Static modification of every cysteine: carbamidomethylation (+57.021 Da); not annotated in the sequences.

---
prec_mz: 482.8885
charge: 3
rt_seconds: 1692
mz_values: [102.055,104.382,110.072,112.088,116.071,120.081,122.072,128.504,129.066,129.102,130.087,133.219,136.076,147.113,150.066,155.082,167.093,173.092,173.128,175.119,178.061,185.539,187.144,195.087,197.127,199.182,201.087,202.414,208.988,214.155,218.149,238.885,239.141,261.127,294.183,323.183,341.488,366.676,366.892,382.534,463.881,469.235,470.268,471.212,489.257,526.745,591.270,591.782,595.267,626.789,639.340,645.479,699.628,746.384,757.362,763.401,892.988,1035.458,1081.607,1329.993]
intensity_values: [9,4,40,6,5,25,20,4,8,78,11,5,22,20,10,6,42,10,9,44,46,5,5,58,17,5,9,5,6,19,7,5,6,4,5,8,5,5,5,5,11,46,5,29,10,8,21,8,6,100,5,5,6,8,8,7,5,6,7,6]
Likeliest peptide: GHAEDYERWQR
Confidence: confident
Modified residues: none
Molecular formula: C62H87N21O20
Calculated monoisotopic mass: 1445.6436 Da
Precursor error: +0.0 ppm
Bonds covered: 8 of 10
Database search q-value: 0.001
Protein: Choline dehydrogenase, mitochondrial (CHDH, Q8NE62)
Location: 142-152
Species: Homo sapiens
Observed mass: 1445.644 Da
Residues the ladder does not order: Y6-E7, W9-Q10
Assignments: y1 175.119, y3 489.257, y4++ 323.183, y6++ 469.235, y7++ 526.745, y8++ 591.270, y9++ 626.789, y10+++ 463.881, b2 195.087, y7-NH3 1035.458, a2 167.093, AE-CO internal 173.092, AE internal 201.087, immonium E 102.055, immonium H 110.072, immonium R-NH3 112.088, immonium Y 136.076

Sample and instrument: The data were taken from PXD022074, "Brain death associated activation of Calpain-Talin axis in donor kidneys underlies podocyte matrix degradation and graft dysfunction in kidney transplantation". Sample from Homo sapiens. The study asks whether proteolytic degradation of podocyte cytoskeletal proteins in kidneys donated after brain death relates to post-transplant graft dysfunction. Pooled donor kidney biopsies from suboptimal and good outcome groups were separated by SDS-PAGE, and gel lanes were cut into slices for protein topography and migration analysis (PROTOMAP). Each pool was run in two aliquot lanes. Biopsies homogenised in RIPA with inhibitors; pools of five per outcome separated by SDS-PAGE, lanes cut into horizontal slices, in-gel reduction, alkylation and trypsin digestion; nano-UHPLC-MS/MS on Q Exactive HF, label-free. Sample conditions: run type: fraction series; material: kidney cortex biopsy, pooled; fraction: gel slice 12. The digesting enzyme was trypsin. These spectra were measured on Q Exactive HF.